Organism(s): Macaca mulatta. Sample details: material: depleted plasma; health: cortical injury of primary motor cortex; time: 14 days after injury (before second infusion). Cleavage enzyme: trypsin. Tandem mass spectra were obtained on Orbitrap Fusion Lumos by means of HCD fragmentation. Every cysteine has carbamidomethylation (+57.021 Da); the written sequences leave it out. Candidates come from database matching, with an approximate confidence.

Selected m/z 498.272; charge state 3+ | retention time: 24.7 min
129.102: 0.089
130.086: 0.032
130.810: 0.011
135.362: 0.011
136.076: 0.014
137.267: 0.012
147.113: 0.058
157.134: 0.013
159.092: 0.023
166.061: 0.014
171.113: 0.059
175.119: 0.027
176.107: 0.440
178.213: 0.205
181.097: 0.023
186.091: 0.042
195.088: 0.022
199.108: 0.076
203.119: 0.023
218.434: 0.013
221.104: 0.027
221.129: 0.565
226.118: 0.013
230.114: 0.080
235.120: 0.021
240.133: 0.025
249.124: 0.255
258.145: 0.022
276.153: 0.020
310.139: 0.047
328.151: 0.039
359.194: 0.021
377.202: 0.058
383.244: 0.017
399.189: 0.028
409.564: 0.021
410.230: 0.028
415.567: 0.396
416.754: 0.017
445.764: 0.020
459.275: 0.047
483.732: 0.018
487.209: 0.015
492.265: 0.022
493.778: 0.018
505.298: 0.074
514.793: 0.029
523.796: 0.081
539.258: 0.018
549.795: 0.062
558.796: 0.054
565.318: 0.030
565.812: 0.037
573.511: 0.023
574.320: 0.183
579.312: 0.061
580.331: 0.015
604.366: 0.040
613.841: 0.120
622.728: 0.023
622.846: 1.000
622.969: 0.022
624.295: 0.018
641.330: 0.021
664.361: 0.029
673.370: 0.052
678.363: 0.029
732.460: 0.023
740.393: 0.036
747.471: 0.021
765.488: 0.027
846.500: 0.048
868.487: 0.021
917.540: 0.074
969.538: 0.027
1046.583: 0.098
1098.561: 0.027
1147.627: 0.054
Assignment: FTPTEANKVKTEK (almost certain, 99%)
Modified residues: none
Molecular formula: C66H109N17O22
Calculated monoisotopic mass: 1491.7933 Da
Explained intensity: 70%
Bonds covered: 12 of 12
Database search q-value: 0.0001
Source protein: Complement component C9 (C9, F7GRY2)
Taxon: Macaca mulatta
Observed mass: 1491.794 Da
Stretches of unproven order: none
Marked peaks:
622.846: y11++
221.129: a2
415.567: y11+++
249.124: b2
574.320: y10++
613.841: y11-H2O++
1046.583: y9
129.102: y1-H2O
523.796: y9++
199.108: internal-TP
505.298: y4
917.540: y8
549.795: b10-H2O++
171.113: internal-TP-CO
377.202: y3
147.113: y1
1147.627: y10
673.370: y12++
846.500: y7
459.275: y8++
310.139: internal-PTE-H2O
604.366: y5
328.151: internal-PTE
130.086: y1-NH3
565.318: y10-H2O++
514.793: y9-H2O++
664.361: y12-H2O++
399.189: internal-PTEA
732.460: y6
181.097: internal-TP-H2O
258.145: y2-H2O
492.265: precursor-H2O+++
359.194: y3-H2O
276.153: y2